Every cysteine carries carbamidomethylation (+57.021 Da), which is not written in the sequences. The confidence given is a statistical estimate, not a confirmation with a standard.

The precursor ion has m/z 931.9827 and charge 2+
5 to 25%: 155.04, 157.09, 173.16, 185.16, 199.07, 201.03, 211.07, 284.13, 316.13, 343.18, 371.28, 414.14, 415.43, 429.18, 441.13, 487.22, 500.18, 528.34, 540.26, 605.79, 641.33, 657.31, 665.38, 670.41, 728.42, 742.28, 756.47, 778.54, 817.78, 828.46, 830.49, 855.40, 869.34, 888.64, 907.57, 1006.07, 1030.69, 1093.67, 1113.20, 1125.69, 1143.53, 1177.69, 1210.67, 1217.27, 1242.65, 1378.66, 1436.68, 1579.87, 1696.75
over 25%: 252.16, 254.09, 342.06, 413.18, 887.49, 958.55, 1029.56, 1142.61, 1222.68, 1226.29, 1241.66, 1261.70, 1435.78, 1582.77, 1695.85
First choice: ALVDELEWEIAQVDPK[Label:13C(6)15N(2)]
Certainty: 0.99
Chemical formula: C78[13C]6H131N17[15N]2O28 | Monoisotopic mass: 1861.9553 Da | Precursor mass error: -2.4 ppm | Matched intensity: 23% | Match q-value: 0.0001 | Taxon: Homo sapiens | Order not shown by the fragments: A1-L2, D4-E5, A11-D14
What each peak is:
mz,ion
155.04,y1
157.09,a2
185.16,b2
252.16,y2
284.13,b3
371.28,a4
528.34,b5
641.33,b6
665.38,y6
778.54,y7
887.49,y15-H2O^2
907.57,y8
1093.67,y9
1222.68,y10
1241.66,a11
1579.87,y13

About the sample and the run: organism=Homo sapiens. The sample: strain: HEK293 Flp-In T-REx; material: whole cell lysate; medium: SILAC DMEM high glucose with 10% dialyzed FBS; time: 72 h after siRNA transfection; silac mix: TRABD siRNA versus non-targeting siRNA. Enzyme: trypsin. These are HCD spectra acquired on Orbitrap Ascend. Expect fragment mass errors of up to 0.5 m/z.